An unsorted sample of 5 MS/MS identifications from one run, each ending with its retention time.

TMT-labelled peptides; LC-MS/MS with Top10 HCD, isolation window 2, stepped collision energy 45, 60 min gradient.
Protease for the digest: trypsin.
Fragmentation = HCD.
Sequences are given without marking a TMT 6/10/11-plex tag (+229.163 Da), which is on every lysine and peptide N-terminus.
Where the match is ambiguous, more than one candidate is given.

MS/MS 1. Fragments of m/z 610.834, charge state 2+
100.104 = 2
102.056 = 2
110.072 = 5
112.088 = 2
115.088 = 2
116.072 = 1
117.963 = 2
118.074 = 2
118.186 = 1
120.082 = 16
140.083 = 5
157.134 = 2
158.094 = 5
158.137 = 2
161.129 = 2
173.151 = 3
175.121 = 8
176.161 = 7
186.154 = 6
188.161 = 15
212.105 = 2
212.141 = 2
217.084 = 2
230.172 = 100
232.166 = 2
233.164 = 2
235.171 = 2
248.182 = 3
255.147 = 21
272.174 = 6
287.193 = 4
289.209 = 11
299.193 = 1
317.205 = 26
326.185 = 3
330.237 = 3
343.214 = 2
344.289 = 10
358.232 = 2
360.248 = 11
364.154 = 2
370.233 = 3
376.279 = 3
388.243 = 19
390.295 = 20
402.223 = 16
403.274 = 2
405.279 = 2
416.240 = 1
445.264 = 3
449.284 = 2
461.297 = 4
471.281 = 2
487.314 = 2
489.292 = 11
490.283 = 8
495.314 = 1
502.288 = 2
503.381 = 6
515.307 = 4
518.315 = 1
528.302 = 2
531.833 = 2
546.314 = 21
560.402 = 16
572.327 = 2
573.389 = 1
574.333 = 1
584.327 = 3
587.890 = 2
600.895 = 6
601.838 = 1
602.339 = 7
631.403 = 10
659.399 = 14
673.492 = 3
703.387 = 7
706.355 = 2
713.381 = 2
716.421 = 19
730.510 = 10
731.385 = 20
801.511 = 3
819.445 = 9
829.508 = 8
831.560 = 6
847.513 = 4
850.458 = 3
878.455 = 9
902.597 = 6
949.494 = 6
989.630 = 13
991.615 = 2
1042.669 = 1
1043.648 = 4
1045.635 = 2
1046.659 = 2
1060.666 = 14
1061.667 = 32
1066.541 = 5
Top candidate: GDISEFAPR
P(correct): 99%
Lower-ranked matches: n/a
What each peak is: 230.172 (intact tag); 255.147 (y2-NH3); 731.385 (b5); 120.082 (immonium F); 402.223 (b2); 878.455 (b6); 819.445 (y7); 490.283 (y4); 175.121 (y1); 703.387 (a5); 602.339 (b4); 272.174 (y2); 949.494 (b7); 158.094 (y1-NH3); 515.307 (b3); 287.193 (b1); 584.327 (b4-H2O); 850.458 (a6); 326.185 (y3-NH3); 112.088 (immonium R-NH3); 706.355 (y6); 102.056 (immonium E); 343.214 (y3); 713.381 (b5-H2O); 364.154 (internal SEF); 487.314 (a3)
Elution time: 31.3 minutes

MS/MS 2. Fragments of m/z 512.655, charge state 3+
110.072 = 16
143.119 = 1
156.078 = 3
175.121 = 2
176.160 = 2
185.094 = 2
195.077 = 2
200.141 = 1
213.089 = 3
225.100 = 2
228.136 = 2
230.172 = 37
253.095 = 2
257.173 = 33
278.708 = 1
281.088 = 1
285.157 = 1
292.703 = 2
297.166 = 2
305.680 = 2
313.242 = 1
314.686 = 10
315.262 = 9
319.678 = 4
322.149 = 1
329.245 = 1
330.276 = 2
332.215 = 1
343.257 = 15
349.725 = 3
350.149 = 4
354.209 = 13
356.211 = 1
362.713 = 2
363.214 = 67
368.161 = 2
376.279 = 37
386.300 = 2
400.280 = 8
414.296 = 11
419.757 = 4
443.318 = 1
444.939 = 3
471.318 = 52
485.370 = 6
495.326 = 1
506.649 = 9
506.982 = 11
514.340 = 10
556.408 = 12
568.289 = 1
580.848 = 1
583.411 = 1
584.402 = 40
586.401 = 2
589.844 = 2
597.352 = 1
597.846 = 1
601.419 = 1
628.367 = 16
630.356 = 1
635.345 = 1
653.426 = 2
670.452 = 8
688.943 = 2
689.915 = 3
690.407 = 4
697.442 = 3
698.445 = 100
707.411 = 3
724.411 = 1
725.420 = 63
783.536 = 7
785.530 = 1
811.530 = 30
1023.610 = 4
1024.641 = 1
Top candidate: IAGINIPDHK
P(correct): 99%
Lower-ranked matches: n/a
What each peak is: 698.445 (b5); 363.214 (y4²⁺); 725.420 (y4); 471.318 (b3); 584.402 (b4); 376.279 (y1); 230.172 (intact tag); 257.173 (y2²⁺); 811.530 (b6); 628.367 (y3); 110.072 (immonium H); 343.257 (b1); 354.209 (y4-H2O²⁺); 556.408 (a4); 506.982 (precursor-NH3³⁺); 414.296 (b2); 314.686 (y3²⁺); 315.262 (a1); 506.649 (precursor-H2O³⁺); 670.452 (a5); 783.536 (a6); 1023.610 (b8); 350.149 (internal PDH); 419.757 (y5²⁺); 213.089 (internal PD); 707.411 (y4-H2O); 305.680 (y3-H2O²⁺); 228.136 (internal IN); 185.094 (internal PD-CO); 225.100 (internal DH-CO); 253.095 (internal DH); 386.300 (a2); 495.326 (y2-H2O); 597.352 (y9²⁺); 200.141 (internal IN-CO); 285.157 (internal GIN); 443.318 (a3)
Elution time: 32.5 minutes

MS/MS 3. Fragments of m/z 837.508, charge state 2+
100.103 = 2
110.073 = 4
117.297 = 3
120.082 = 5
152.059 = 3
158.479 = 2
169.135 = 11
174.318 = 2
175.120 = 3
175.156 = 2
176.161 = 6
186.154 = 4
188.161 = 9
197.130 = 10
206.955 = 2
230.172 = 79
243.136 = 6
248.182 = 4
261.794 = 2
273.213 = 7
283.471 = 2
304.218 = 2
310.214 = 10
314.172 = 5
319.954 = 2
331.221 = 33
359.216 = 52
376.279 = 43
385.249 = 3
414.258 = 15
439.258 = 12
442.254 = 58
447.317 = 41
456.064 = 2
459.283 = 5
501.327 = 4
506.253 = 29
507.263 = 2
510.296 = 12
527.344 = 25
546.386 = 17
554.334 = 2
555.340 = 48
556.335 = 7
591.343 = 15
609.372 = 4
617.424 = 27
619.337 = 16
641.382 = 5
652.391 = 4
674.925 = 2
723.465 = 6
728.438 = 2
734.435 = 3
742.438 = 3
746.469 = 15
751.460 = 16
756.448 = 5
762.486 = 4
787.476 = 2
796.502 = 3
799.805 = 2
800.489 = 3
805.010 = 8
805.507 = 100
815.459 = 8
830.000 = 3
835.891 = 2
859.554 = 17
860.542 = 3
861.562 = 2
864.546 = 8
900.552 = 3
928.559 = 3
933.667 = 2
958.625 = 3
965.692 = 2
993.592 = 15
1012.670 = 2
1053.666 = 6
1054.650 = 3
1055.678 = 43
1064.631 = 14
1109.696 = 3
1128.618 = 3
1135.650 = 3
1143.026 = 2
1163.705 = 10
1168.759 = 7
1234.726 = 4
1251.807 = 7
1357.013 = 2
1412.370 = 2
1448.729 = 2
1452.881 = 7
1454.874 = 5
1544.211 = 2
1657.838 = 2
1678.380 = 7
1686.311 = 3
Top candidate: EM(ox)LPVLEAVAK
P(correct): 99%
Lower-ranked matches: n/a
What each peak is: 805.507 (precursor-CH4SO²⁺); 230.172 (intact tag); 442.254 (b2-CH4SO); 359.216 (b1); 555.340 (b3-CH4SO); 376.279 (y1); 1055.678 (y8); 447.317 (y2); 331.221 (a1); 506.253 (b2); 617.424 (y4); 859.554 (y6); 546.386 (y3); 751.460 (b5-CH4SO); 619.337 (b3); 993.592 (b7-CH4SO); 591.343 (a3); 746.469 (y5); 1064.631 (b8-CH4SO); 439.258 (internal PVLE); 510.296 (internal PVLEA); 1163.705 (b9-CH4SO); 310.214 (internal LPV); 864.546 (b6-CH4SO); 815.459 (b5); 1251.807 (y10-CH4SO); 1168.759 (y9); 314.172 (internal LEA); 652.391 (b4-CH4SO); 1128.618 (b8); 958.625 (y7)
Elution time: 38.0 minutes

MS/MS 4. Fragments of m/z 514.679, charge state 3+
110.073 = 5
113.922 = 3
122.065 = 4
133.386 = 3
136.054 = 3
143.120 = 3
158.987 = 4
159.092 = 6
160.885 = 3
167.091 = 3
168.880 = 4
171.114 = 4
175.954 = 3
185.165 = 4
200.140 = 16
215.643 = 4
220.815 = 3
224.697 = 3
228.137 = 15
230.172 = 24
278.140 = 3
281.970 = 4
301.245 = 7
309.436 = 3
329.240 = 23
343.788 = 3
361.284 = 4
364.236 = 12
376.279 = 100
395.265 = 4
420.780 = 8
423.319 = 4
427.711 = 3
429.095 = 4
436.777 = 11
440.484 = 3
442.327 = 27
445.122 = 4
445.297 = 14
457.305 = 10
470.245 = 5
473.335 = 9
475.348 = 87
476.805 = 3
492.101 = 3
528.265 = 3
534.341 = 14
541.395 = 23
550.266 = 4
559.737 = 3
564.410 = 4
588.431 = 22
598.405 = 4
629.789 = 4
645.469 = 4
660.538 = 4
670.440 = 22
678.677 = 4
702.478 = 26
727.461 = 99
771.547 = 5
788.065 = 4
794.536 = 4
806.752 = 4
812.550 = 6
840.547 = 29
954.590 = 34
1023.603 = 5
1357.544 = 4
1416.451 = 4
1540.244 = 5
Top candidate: VIVEGINLVK
P(correct): 99%
Lower-ranked matches: n/a
What each peak is: 376.279 (y1); 727.461 (b5); 475.348 (y2); 954.590 (b7); 840.547 (b6); 442.327 (b2); 702.478 (y4); 230.172 (intact tag); 541.395 (b3); 329.240 (b1); 670.440 (b4); 588.431 (y3); 200.140 (internal IN-CO); 228.137 (internal IN); 301.245 (a1); 812.550 (a6); 171.114 (internal GI); 143.120 (internal GI-CO)
Elution time: 39.2 minutes

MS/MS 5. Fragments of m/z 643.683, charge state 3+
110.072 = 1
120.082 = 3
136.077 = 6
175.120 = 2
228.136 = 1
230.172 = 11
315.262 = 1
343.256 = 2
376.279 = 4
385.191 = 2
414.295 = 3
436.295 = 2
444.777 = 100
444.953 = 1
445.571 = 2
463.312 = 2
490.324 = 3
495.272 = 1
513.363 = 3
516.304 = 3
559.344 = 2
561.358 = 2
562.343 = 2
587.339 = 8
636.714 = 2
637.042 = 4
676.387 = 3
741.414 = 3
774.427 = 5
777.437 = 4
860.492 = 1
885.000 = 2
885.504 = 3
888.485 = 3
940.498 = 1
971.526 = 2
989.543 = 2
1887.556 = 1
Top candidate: TGQAPGFTYTDANK
P(correct): 99%
Lower-ranked matches: n/a
What each peak is: 230.172 (intact tag); 587.339 (b4); 136.077 (immonium Y); 777.437 (y5); 376.279 (y1); 676.387 (y4); 490.324 (y2); 120.082 (immonium F); 516.304 (b3); 741.414 (b6); 888.485 (b7); 561.358 (y3); 989.543 (b8); 971.526 (b8-H2O); 559.344 (a4); 940.498 (y6); 860.492 (a7)
Elution time: 30.1 minutes